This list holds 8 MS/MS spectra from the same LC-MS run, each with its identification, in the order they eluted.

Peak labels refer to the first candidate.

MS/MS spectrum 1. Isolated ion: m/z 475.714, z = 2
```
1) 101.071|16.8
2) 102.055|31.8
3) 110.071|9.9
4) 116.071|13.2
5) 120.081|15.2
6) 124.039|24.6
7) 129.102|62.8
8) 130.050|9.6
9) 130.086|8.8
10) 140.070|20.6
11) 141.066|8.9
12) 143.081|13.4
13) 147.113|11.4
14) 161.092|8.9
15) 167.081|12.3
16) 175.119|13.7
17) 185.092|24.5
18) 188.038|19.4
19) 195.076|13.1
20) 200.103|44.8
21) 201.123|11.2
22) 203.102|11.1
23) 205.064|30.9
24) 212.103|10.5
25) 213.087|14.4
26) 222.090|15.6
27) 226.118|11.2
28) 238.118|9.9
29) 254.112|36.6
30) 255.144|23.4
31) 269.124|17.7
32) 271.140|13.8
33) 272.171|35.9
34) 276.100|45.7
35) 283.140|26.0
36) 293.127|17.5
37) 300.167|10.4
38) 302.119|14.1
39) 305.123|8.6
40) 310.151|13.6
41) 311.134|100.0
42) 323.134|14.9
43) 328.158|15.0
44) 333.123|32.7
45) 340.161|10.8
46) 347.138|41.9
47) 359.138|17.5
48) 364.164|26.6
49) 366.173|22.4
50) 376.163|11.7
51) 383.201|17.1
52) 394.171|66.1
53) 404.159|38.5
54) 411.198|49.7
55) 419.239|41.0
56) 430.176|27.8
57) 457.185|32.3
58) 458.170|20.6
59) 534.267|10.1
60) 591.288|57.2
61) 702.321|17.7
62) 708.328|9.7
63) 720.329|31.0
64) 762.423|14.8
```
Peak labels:
mz,ion
102.055,a1
120.081,immonium F
175.119,y1
203.102,a2
213.087,b2-H2O
255.144,y2-NH3
272.171,y2
419.239,y3
534.267,y4
591.288,y5
702.321,y6-H2O
720.329,y6
Call: ETEGDFPR [0.99]
Theoretical neutral mass: 949.4141 Da; Explained intensity: 20%; Source protein: Formate acetyltransferase (pflB, A0ABX6J4K2); Residues: 552-559; Precursor neutral mass: 949.413 Da

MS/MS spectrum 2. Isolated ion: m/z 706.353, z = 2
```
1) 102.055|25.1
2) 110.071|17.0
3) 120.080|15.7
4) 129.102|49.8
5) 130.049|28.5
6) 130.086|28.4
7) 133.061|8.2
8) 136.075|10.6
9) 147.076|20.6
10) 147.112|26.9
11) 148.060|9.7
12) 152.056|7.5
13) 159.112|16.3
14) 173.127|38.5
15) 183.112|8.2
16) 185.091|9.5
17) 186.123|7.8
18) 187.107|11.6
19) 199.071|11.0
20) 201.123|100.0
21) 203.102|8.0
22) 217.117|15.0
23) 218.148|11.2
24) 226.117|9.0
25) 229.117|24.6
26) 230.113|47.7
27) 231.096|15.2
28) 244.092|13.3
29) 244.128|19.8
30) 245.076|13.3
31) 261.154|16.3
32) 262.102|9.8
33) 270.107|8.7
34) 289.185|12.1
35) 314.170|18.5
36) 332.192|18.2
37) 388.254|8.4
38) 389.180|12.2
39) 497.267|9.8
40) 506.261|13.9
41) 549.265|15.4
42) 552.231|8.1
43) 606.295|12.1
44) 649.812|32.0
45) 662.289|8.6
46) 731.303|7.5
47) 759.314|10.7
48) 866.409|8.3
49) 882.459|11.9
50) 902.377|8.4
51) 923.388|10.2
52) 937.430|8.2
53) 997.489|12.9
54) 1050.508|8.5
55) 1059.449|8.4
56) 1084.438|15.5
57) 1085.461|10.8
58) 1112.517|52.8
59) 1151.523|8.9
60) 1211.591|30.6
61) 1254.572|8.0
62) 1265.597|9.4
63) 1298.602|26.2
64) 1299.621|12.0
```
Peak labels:
mz,ion
129.102,y1-H2O
130.086,y1-NH3
147.112,y1
173.127,a2
183.112,b2-H2O
201.123,b2
244.128,y2-NH3
261.154,y2
552.231,b5
606.295,y11²⁺
649.812,y12²⁺
937.430,b9
997.489,y9
1050.508,b10
1112.517,y10
1211.591,y11
1265.597,b12
Call: ISVDDSNIALTNK with a sodium ion in place of a proton (+21.982 Da); the site is not settled [0.90]
Source protein: WxL domain-containing protein (GXM18_15590, A0ABX6JDN2); Residues: 88-100; Precursor neutral mass: 1410.691 Da

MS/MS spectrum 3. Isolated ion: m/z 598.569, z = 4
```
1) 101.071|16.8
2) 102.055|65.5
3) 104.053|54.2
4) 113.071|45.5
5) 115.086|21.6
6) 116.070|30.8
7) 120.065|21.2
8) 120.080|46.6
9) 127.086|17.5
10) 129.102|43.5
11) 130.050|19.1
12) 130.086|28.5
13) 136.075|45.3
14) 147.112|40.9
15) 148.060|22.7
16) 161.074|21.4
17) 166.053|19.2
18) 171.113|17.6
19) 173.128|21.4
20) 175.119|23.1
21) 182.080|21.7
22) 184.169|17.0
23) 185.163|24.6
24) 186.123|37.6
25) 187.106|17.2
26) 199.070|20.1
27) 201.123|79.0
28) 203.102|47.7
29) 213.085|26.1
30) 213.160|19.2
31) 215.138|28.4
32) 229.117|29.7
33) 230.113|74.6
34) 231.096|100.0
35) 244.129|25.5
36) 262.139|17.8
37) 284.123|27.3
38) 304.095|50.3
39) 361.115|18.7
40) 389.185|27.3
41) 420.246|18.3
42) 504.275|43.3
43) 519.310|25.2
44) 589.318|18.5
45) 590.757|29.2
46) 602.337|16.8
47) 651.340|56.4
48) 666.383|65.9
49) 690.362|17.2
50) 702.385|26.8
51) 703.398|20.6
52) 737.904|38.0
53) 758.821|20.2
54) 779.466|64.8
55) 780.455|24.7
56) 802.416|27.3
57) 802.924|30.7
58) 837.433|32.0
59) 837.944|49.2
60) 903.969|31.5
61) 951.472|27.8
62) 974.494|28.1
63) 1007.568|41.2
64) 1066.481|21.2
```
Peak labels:
mz,ion
102.055,immonium E
104.053,immonium M
129.102,y1-H2O
130.086,y1-NH3
147.112,y1
203.102,a2
213.085,b2-H2O
231.096,b2
602.337,y6
702.385,y13²⁺
737.904,y14²⁺
802.416,y15²⁺
802.924,y15²⁺ isotope
837.433,b16²⁺
837.944,y16²⁺
974.494,y19²⁺
Call: TELVAAMAEATELSKKDAEAALK selected as M+1 [0.90]
Theoretical neutral mass: 2389.2410 Da; Explained intensity: 31%; Source protein: HU family DNA-binding protein (GXM18_22690, A0ABX6JHC0); Residues: 4-26; Precursor neutral mass: 2390.247 Da (M+1 peak)

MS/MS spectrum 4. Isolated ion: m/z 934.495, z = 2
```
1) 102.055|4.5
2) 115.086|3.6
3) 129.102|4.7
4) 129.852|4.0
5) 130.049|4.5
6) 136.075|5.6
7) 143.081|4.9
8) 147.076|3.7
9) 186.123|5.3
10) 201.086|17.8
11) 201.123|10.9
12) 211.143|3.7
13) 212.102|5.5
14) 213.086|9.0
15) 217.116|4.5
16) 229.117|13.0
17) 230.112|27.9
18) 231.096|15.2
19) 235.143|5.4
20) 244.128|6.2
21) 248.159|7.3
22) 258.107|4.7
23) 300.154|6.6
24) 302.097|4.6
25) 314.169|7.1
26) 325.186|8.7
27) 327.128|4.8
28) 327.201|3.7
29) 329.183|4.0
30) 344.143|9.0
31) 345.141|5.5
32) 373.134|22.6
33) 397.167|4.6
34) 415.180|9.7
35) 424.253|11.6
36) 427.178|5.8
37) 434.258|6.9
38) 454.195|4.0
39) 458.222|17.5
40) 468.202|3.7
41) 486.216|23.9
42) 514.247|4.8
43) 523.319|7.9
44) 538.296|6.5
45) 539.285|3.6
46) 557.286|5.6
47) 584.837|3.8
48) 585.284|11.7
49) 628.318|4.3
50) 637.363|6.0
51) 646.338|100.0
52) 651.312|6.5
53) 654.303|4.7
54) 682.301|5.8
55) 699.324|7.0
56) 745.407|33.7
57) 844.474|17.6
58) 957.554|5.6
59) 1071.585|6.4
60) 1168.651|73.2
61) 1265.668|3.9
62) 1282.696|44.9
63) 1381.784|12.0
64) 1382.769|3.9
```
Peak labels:
mz,ion
115.086,a2
129.102,y1-H2O
143.081,b2
201.123,int(VT)
212.102,int(NP)
213.086,int(PD)
229.117,int(DL)
230.112,a3
248.159,y2
258.107,b3
302.097,int(ADD)
325.186,int(PNL)
327.201,int(LVN)
344.143,int(DDL)
345.141,a4
373.134,b4
415.180,int(ADDL)
424.253,int(LVNP)
434.258,y4
458.222,a5
468.202,b5-H2O
486.216,b5
523.319,int(PNLVV)
557.286,a6
585.284,b6
628.318,y6-H2O
646.338,y6
682.301,b7-NH3
699.324,b7
745.407,y7
844.474,y8
957.554,y9
1071.585,y10
1168.651,y11
1265.668,y12-NH3
1282.696,y12
Call: AADDLVNPNLVVPDSVTK selected as M+1 [0.99]
Theoretical neutral mass: 1865.9735 Da; Explained intensity: 76%; Source protein: Spermidine/putrescine ABC transporter substrate-binding protein (GXM18_28525, A0ABX6JG16); Residues: 302-319; Precursor neutral mass: 1866.975 Da (M+1 peak)

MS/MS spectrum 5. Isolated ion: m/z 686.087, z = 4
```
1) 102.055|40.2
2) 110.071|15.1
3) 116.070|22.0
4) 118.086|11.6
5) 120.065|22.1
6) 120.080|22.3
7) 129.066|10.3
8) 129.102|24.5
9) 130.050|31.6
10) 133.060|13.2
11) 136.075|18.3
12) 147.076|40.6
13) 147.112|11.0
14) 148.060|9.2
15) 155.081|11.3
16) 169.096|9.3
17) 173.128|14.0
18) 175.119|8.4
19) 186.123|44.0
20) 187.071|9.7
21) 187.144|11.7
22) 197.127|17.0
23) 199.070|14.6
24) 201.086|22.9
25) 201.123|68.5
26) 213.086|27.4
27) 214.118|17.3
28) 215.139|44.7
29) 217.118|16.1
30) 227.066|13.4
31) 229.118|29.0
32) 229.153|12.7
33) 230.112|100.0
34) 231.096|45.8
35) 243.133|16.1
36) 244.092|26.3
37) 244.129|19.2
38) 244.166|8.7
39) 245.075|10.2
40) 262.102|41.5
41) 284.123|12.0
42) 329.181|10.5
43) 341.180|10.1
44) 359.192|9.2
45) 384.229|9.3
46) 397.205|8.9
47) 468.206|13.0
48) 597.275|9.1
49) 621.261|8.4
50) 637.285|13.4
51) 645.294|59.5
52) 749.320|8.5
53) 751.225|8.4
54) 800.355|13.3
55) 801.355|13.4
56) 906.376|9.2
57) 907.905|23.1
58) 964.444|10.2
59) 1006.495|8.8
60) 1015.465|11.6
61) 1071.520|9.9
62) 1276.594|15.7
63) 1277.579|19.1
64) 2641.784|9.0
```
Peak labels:
mz,ion
102.055,a1
110.071,immonium H
120.080,immonium F
136.075,immonium Y
175.119,y1
215.139,a2
243.133,b2
244.092,int(GGE)
359.192,int(TLGS)
468.206,b5-H2O
800.355,y6
801.355,y6 isotope
907.905,y16²⁺
964.444,y17²⁺
1006.495,b20²⁺
1071.520,y19²⁺
1276.594,y10
Call: ELGGEILTLGSDAHAPEHIAYDFER selected as M+1 [0.90]
Theoretical neutral mass: 2739.3140 Da; Explained intensity: 24%; Source protein: Histidinol-phosphatase (GXM18_28160, A0ABX6JJJ2); Residues: 216-240; Precursor neutral mass: 2740.319 Da (M+1 peak)

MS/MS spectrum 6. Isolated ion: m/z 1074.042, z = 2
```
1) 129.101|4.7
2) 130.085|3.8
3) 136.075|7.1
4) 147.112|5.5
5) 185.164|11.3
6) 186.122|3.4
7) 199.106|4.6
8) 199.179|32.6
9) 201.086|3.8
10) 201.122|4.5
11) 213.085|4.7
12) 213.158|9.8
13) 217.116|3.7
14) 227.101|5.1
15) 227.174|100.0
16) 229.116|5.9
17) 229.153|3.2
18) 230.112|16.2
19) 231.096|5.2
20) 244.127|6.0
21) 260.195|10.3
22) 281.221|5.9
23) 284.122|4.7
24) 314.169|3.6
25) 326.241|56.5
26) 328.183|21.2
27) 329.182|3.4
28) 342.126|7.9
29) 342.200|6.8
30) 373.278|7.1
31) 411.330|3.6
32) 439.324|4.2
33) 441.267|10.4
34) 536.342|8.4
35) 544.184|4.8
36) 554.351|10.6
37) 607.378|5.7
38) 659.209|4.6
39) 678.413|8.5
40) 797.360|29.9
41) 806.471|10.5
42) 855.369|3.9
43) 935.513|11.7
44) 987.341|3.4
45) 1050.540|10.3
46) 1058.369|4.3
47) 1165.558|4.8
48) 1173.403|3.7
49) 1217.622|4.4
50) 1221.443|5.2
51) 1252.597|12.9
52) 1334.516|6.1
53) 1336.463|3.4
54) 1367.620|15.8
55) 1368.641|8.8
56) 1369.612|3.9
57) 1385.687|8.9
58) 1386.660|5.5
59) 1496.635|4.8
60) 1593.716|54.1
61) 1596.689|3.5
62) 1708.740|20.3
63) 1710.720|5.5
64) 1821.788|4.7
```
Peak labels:
mz,ion
129.101,y1-H2O
130.085,y1-NH3
136.075,immonium Y
147.112,y1
185.164,int(LV-CO)
199.106,int(PE-CO)
199.179,a2
201.122,int(ID-CO)
213.085,int(DP)
213.158,int(LV)
227.101,int(PE)
227.174,b2
229.116,int(ID)
260.195,y2
326.241,b3
328.183,int(VID)
342.126,int(DPE)
373.278,y3
411.330,a4
439.324,b4
441.267,int(LVID)
536.342,y4
544.184,int(PEDSD)
554.351,b5
607.378,y5
659.209,int(PEDSDD)
678.413,y6
797.360,y15²⁺
806.471,y8
935.513,y9
1050.540,y10
1165.558,y11
1252.597,y12
1367.620,y13
1593.716,y15
1708.740,y16
Call: LLVIDPEDSDDEGAAAYILK [0.99]
Theoretical neutral mass: 2146.0681 Da; Explained intensity: 79%; Source protein: DUF1292 domain-containing protein (GXM18_20590, A0ABX6JC28); Residues: 30-49; Precursor neutral mass: 2146.069 Da

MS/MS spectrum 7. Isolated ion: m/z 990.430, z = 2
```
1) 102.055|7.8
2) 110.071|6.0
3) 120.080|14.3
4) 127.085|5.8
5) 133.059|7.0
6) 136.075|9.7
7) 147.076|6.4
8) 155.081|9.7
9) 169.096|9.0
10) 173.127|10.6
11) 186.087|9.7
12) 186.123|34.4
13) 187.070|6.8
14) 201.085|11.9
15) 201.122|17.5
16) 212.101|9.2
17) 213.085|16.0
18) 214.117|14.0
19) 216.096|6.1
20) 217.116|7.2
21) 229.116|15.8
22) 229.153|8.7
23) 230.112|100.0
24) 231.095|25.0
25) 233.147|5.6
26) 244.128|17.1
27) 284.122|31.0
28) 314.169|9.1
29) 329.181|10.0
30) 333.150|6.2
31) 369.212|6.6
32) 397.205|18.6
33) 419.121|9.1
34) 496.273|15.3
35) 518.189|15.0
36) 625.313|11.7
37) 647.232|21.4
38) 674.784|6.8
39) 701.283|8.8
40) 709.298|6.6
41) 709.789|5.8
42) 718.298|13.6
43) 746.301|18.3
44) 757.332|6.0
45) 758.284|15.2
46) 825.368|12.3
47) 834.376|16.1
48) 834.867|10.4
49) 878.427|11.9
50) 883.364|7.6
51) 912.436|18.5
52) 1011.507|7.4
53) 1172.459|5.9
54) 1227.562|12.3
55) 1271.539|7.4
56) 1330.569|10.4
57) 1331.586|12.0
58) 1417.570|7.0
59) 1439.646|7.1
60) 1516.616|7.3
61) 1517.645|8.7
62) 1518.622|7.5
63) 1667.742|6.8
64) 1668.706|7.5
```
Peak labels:
mz,ion
102.055,immonium E
120.080,immonium F
136.075,immonium Y
186.087,b2
333.150,b3
912.436,y8
1011.507,y9
1227.562,y11
1330.569,y12
1516.616,y14
Call: ANFEGECSEVGMYLAMAR selected as M+2 [0.85]
Source protein: NADH peroxidase (GXM18_15300, A0ABX6J9Q3); Residues: 63-80; Precursor neutral mass: 1978.845 Da (M+2 peak)

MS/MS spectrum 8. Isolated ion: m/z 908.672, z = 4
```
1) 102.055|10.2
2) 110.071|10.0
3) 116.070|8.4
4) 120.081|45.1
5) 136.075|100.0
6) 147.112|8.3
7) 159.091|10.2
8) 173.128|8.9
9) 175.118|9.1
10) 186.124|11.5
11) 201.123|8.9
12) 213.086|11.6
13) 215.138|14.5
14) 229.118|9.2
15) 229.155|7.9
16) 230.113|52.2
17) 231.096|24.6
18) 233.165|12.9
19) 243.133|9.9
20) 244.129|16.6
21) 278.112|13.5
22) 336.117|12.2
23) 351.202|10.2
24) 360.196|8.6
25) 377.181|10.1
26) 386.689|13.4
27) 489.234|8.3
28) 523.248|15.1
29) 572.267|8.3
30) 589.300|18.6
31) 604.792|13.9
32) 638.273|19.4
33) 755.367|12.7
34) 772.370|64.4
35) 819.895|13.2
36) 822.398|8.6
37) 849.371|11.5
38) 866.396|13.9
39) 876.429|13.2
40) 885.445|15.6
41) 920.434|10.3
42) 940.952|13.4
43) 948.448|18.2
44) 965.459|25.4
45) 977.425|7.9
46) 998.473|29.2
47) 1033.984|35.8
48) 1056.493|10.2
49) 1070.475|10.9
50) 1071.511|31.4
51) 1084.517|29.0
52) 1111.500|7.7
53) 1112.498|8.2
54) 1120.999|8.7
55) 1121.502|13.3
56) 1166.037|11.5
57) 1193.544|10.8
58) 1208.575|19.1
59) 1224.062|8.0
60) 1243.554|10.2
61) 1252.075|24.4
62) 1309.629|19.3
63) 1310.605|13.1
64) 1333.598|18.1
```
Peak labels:
mz,ion
102.055,immonium E
110.071,immonium H
120.081,immonium F
136.075,immonium Y
159.091,immonium W
173.128,int(SL-CO)
175.118,y1
201.123,int(SL)
215.138,int(LT)
229.118,int(LD)
233.165,a2
243.133,int(EL)
278.112,int(YN)
336.117,int(YGD)
360.196,y3
377.181,int(NVY)
386.689,y6²⁺
489.234,y4
572.267,b5-NH3
589.300,b5
604.792,y10²⁺
755.367,y13²⁺
772.370,y6
819.895,y14²⁺
849.371,b7-NH3
866.396,b7
876.429,y15²⁺
885.445,y7
940.952,y16²⁺
948.448,b8-NH3
965.459,b8
998.473,y17²⁺
1033.984,y18²⁺
1071.511,y9
1084.517,y19²⁺
1111.500,b9-NH3
1112.498,b9-NH3 isotope
1166.037,y20²⁺
1208.575,y10
1243.554,y22-NH3²⁺
1252.075,y22²⁺
1309.629,y11
1333.598,y23²⁺
Call: FLDNVYNVYGDYTADELESLTHGELPWENAR selected as M+1 [0.99]
Theoretical neutral mass: 3629.6587 Da; Explained intensity: 74%; Source protein: DUF4065 domain-containing protein (GXM18_17970, A0ABX6JAQ4); Residues: 86-116; Precursor neutral mass: 3630.659 Da (M+1 peak)

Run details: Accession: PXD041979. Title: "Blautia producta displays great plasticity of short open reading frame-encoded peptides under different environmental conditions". This one is from Blautia producta ATCC 27340 = DSM 2950. Cells were lysed by freeze-thaw in guanidine buffer. Large proteins were depleted by ACN precipitation with NaCl/TFA (acidic) or TEAB (basic). Samples were trypsin-digested for bottom-up C18 nanoLC-MS/MS (Q Exactive Plus, DDA HCD) or run intact by top-down C4 LC-FAIMS-MS/MS (Orbitrap Fusion Lumos). Experimental condition: strain: DSM 2950; genome: CP039126; material: cells; time: exponential phase; medium: YCFA; extract: low-molecular-weight fraction, basic depletion (ACN/TEAB). Protease: trypsin. Fragmentation by HCD.